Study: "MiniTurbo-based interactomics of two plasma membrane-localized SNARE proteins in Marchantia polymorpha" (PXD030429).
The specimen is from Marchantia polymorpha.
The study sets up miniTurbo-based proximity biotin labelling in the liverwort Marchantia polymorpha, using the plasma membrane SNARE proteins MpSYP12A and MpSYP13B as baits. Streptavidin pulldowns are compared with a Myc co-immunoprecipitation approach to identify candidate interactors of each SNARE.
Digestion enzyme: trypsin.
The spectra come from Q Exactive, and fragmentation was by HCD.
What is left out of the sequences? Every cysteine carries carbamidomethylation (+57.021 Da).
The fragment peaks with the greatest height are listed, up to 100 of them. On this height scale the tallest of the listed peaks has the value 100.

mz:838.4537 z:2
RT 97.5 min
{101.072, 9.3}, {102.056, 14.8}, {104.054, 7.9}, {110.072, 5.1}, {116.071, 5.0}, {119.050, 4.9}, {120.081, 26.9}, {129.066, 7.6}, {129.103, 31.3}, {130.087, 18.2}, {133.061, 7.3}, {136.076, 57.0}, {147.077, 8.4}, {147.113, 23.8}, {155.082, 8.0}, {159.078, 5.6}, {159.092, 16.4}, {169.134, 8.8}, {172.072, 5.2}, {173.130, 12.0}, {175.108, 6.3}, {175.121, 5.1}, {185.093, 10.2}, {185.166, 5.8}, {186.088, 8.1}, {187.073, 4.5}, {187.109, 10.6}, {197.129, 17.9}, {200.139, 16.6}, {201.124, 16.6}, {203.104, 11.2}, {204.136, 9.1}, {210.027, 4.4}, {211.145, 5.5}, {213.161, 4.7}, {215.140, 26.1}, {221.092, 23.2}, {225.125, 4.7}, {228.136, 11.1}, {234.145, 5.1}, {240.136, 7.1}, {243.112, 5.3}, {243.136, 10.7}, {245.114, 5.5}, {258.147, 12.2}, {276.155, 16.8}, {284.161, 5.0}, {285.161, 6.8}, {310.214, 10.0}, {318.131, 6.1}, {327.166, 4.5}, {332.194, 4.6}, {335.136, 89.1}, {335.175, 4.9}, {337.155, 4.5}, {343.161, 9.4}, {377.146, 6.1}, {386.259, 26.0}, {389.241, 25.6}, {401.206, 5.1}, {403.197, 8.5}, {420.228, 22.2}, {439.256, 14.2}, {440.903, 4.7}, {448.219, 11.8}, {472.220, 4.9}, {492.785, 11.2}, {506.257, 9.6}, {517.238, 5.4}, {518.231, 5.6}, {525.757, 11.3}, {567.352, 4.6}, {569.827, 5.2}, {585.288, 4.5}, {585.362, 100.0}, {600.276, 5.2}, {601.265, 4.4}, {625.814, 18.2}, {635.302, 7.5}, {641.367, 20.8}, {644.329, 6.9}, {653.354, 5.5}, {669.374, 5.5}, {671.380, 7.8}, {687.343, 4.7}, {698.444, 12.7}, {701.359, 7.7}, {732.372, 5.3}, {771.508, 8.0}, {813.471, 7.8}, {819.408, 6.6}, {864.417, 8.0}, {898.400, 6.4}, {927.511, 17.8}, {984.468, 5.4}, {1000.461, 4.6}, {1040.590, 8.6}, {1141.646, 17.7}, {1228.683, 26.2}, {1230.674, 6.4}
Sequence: YGNLSTLNDIPVLEK - 90%
Modified residues: none | Molecular formula: C75H122N18O25 | Explained intensity: 59% | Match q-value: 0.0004 | Protein: 50S ribosomal protein L31 (AXG93_167s1390, A0A176WNA1) | Taxon: Marchantia polymorpha | Order taken from the database: Y1-G2, P11-V12
What each peak is: imm. E (102.056), y1-H2O (129.103), y1-NH3 (130.087), imm. Y (136.076), y1 (147.113), int(PV-CO) (169.134), int(GN) (172.072), int(LS-CO) (173.130), int(VL-CO) (185.166), int(PV) (197.129), int(NL-CO) (200.139), int(LS) (201.124), int(IP) (211.145), int(VL) (213.161), int(TL) (215.140), b2 (221.092), int(LE-H2O) (225.125), int(NL) (228.136), int(LE) (243.136), y2-H2O (258.147), y2 (276.155), int(IPV) (310.214), b3 (335.136), int(LND) (343.161), y3 (389.241), int(PVLE) (439.256), b4 (448.219), b5-H2O (517.238), b5-NH3 (518.231), y5-H2O (567.352), y5 (585.362), y12(2+) (671.380), y6 (698.444), y7 (813.471), y8 (927.511), y9 (1040.590), y10 (1141.646), y11 (1228.683)